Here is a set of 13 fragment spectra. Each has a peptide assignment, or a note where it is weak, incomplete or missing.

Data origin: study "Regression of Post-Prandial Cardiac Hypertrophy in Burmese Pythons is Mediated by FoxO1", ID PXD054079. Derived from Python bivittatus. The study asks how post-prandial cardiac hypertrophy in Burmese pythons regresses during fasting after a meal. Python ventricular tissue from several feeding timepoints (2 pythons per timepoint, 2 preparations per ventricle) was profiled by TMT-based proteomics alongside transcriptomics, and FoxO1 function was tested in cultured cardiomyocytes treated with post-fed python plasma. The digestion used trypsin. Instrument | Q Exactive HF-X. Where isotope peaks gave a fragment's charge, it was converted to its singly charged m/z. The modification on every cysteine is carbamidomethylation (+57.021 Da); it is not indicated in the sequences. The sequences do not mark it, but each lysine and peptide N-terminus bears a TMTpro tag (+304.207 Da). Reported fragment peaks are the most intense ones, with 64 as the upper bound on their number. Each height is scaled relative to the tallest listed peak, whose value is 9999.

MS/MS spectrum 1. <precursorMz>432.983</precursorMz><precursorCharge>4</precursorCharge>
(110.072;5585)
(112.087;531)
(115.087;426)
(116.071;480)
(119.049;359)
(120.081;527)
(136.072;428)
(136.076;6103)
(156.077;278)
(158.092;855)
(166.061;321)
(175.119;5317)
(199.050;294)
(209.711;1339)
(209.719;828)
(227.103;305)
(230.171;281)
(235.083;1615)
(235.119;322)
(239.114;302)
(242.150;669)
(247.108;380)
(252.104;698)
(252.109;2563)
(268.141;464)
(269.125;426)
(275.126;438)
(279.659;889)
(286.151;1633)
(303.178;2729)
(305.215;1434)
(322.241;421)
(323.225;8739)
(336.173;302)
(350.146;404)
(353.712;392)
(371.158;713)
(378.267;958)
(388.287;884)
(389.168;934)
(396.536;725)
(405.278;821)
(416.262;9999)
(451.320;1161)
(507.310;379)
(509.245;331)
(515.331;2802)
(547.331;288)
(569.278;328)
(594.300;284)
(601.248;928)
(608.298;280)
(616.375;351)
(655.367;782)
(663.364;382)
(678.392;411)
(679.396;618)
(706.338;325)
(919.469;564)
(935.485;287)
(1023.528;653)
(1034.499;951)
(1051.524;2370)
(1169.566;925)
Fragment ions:
ion	m/z
y(1) +R	175.119
y(2) +Q	303.178
y(3) +L	416.262
y(4) +V	515.331
y(5) +Y	678.392
b(6)	1051.524
y(1)-NH3	158.092
y(2)-NH3	286.151
b(6)-NH3	1034.499
a(6)	1023.528
int. LQ	242.150
int. HH	275.126
immonium H	110.072
immonium R-NH3	112.087
immonium Y	136.076
whole tag	305.215
Rank 1: NHHETQYVLQR
Assignment confidence: 0.85
Runners-up: none found
Modifications: only the fixed ones
Backbone bonds with an ion: 5 of 10

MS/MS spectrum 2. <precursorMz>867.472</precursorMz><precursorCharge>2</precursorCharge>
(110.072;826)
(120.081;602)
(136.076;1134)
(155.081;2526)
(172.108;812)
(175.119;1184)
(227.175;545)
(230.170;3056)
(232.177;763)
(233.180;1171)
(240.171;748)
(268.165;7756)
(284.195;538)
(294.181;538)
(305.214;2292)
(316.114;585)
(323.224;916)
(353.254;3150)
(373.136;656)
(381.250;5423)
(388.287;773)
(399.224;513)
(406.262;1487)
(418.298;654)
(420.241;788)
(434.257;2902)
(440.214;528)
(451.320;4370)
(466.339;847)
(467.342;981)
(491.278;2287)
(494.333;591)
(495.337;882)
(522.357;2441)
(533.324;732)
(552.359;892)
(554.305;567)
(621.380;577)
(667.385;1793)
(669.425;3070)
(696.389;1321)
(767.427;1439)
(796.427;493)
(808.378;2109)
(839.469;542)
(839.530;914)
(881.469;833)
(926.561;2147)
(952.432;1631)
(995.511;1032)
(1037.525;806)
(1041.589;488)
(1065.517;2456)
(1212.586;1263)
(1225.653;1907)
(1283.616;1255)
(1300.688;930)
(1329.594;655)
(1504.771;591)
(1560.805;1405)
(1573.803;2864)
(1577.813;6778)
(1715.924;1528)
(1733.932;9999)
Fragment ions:
ion	m/z
y(1) +K	451.320
y(2) +A	522.357
y(3) +F	669.425
b(1) +T	406.262
b(7)	1065.517
b(8) +F	1212.586
b(9) +A	1283.616
a(7)	1037.525
p	1733.932
immonium F	120.081
whole tag	305.214
Rank 1: TADAWESFAK
Assignment confidence: 0.50
Runners-up: none found

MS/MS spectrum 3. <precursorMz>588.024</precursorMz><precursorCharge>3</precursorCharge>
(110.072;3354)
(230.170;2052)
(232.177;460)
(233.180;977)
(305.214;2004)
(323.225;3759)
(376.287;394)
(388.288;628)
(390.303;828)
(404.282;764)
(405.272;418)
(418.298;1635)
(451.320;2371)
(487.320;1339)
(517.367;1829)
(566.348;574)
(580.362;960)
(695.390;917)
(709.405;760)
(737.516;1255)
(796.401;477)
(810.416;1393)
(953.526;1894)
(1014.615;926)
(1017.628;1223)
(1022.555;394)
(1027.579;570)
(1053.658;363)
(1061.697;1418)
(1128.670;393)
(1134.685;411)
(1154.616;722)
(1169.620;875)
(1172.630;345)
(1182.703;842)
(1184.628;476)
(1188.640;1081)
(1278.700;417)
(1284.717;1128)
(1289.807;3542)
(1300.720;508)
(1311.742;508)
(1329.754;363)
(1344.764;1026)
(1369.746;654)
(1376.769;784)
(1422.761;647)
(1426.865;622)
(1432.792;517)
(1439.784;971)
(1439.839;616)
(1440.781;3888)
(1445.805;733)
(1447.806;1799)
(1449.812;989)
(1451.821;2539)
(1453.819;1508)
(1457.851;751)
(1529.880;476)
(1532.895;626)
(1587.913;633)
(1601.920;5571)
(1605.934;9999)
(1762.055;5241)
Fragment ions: no assignments
Rank 1: none found

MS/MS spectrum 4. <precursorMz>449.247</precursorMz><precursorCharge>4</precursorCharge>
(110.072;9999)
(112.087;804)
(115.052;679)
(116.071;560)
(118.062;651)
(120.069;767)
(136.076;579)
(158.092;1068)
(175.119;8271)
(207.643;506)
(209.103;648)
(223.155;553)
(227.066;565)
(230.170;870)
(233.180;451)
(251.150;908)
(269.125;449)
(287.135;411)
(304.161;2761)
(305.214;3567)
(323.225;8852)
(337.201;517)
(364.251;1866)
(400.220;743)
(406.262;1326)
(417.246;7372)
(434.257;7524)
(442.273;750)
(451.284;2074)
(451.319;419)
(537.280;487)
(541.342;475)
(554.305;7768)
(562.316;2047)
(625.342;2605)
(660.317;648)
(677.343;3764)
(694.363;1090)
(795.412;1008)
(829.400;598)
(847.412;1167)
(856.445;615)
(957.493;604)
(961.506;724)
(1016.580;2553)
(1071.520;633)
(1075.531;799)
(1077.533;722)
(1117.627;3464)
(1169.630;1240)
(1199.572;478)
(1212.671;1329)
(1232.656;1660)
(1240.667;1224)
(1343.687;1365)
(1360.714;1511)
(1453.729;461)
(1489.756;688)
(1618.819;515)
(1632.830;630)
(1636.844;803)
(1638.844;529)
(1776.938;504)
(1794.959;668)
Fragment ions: no assignments
Rank 1: unknown

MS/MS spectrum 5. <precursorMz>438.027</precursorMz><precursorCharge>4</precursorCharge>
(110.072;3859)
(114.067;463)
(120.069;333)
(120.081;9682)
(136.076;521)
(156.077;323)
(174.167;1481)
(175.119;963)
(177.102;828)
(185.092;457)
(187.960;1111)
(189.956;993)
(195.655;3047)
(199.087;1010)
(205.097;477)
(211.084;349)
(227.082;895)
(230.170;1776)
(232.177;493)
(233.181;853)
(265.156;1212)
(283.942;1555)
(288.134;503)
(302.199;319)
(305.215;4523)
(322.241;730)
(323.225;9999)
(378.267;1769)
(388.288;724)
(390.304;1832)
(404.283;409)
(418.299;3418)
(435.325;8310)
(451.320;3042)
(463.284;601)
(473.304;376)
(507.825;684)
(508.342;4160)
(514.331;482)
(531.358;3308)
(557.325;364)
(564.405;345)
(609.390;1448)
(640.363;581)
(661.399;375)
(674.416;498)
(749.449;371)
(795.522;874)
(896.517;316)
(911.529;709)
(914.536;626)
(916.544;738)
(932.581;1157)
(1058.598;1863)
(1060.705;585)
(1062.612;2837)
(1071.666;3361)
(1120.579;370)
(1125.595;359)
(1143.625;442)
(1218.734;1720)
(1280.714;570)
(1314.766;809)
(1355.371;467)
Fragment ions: no assignments
Rank 1: unknown

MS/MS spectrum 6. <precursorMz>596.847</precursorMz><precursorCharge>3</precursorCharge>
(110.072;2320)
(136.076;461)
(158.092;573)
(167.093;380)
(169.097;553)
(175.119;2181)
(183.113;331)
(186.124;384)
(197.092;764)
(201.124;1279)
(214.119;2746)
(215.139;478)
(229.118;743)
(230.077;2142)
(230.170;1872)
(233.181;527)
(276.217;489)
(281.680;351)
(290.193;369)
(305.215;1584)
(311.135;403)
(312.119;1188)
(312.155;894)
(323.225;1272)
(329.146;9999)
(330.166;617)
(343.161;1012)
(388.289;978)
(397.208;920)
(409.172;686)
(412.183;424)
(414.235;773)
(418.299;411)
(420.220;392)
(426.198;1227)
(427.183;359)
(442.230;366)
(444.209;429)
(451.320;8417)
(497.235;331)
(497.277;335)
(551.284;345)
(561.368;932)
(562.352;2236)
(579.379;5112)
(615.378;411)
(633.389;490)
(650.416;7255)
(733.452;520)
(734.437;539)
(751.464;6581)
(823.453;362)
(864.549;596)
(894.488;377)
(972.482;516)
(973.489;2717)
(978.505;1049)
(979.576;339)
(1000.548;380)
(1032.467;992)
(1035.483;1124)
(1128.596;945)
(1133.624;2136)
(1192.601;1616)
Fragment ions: no assignments
Rank 1: unassigned

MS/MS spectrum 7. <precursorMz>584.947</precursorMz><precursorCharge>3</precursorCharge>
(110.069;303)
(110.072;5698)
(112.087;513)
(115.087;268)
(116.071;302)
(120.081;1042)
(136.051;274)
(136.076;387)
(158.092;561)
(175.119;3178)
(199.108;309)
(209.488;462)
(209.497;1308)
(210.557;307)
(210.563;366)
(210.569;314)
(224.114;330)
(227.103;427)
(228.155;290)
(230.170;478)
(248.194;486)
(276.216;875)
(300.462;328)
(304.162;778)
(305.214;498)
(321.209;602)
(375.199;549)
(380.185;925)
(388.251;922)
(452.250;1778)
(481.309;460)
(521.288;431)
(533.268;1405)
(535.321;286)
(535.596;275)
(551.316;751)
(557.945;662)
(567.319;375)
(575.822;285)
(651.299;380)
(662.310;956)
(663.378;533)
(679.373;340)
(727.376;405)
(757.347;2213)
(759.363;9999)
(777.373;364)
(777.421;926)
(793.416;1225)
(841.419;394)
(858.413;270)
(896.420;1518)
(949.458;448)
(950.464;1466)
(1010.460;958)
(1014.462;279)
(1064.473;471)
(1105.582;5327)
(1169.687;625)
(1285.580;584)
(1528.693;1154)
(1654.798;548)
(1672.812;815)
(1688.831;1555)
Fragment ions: no assignments
Rank 1: not identified

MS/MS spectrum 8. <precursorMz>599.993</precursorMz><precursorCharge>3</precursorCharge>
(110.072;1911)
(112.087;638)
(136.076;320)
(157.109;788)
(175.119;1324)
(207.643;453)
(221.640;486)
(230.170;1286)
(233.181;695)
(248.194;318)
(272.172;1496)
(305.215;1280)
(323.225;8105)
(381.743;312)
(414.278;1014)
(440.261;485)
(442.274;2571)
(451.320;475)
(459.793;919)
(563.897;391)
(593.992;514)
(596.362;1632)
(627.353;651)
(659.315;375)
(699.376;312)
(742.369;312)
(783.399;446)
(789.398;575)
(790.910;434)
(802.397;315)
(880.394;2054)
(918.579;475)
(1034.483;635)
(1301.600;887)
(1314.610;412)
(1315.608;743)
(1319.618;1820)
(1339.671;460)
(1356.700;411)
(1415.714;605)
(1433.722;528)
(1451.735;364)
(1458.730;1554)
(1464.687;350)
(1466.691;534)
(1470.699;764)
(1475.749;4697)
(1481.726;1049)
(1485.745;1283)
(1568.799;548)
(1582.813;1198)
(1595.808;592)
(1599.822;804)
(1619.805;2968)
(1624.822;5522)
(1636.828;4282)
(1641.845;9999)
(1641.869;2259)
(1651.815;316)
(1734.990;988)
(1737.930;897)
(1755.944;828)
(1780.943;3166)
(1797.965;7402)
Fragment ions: no assignments
Rank 1: no confident match

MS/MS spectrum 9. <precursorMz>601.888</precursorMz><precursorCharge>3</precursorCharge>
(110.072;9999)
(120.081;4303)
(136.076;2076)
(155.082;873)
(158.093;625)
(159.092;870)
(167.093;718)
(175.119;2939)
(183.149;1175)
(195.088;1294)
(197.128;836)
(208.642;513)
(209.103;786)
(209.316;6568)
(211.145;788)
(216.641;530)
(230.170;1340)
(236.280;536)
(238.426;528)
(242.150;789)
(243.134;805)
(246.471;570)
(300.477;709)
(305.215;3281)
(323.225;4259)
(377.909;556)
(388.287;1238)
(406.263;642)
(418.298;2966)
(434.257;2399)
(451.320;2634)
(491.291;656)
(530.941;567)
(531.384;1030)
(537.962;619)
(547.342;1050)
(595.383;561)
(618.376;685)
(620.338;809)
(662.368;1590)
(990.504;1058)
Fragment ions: no assignments
Rank 1: none found

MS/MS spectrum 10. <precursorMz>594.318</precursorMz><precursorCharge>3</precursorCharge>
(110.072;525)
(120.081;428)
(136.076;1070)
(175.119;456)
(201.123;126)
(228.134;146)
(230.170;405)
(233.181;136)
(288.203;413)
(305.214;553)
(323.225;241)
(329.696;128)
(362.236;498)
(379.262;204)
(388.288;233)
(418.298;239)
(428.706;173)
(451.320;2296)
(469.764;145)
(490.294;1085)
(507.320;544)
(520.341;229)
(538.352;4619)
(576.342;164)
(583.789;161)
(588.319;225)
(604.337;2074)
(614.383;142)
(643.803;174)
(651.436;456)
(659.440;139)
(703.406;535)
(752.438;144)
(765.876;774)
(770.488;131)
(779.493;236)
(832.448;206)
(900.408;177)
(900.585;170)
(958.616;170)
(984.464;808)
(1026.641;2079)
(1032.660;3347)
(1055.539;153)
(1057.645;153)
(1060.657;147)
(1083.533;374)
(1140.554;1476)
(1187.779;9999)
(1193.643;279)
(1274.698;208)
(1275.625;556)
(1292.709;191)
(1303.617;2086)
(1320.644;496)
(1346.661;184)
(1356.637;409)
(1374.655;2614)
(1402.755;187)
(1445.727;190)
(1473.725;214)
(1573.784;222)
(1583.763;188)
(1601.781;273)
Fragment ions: no assignments
Rank 1: not identified

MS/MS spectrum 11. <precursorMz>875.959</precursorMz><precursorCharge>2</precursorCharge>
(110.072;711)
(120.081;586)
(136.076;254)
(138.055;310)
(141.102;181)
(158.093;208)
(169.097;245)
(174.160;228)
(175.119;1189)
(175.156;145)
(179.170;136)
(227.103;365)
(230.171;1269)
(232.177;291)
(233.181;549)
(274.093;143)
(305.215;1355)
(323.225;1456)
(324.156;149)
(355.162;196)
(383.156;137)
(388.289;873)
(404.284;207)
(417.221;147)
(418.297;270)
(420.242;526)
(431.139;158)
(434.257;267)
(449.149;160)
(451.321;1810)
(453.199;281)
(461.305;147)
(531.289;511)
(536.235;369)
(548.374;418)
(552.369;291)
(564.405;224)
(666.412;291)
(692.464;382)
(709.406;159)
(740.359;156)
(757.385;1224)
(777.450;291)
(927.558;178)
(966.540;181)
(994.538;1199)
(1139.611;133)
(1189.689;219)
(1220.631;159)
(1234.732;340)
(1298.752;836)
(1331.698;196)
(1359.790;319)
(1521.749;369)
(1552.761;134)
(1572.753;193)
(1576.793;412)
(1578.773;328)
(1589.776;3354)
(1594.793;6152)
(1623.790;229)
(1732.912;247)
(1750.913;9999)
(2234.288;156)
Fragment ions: no assignments
Rank 1: none found

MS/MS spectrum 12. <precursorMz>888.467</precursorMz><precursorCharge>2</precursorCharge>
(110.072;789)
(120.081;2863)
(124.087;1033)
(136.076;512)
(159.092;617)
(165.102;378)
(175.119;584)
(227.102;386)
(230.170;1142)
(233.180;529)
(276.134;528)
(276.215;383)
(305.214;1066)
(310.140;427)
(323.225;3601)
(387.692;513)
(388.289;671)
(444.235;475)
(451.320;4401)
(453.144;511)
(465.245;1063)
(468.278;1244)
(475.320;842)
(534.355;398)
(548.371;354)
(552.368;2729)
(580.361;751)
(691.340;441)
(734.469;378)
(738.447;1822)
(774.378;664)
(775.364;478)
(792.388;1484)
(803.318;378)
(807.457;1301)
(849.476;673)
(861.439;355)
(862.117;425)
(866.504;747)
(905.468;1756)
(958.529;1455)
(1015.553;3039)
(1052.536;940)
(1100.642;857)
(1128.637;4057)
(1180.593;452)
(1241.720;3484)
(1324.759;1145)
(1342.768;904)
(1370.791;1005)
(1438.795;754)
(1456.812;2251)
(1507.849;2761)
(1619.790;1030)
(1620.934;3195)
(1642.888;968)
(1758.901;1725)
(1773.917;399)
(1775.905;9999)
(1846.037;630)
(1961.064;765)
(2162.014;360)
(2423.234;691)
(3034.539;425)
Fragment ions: no assignments
Rank 1: no confident match

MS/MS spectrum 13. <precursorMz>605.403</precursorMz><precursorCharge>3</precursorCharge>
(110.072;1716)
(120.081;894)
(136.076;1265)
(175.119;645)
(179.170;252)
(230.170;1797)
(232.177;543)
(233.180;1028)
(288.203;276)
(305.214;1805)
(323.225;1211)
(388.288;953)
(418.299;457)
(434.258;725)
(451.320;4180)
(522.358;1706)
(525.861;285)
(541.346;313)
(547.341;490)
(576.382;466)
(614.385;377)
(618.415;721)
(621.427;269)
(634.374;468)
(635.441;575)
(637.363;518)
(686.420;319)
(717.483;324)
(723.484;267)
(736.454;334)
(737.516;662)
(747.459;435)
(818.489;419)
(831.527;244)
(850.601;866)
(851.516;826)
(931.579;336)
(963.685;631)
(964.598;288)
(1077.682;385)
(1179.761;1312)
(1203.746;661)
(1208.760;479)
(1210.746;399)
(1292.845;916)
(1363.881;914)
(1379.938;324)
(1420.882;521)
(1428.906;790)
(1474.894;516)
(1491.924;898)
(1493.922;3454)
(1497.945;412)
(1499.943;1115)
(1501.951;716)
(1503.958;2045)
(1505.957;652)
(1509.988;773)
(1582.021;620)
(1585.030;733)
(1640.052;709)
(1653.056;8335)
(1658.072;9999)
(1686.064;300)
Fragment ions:
ion	m/z
y(1) +K	451.320
y(2) +A	522.358
y(3) +I	635.441
y(5) +SE	851.516
y(6) +L	964.598
y(7) +L	1077.682
b(1) +K	737.516
b(2) +L	850.601
b(3) +L	963.685
b(4)²⁺ +S	525.861
b(5) +E	1179.761
b(6) +I	1292.845
b(7) +A	1363.881
y(3)-NH3	618.415
y(4)-NH3	747.459
whole tag	305.214
Rank 1: KLLSEIAK
Assignment confidence: 0.90
Runners-up: none found
Modifications: only the fixed ones
Backbone bonds with an ion: 7 of 7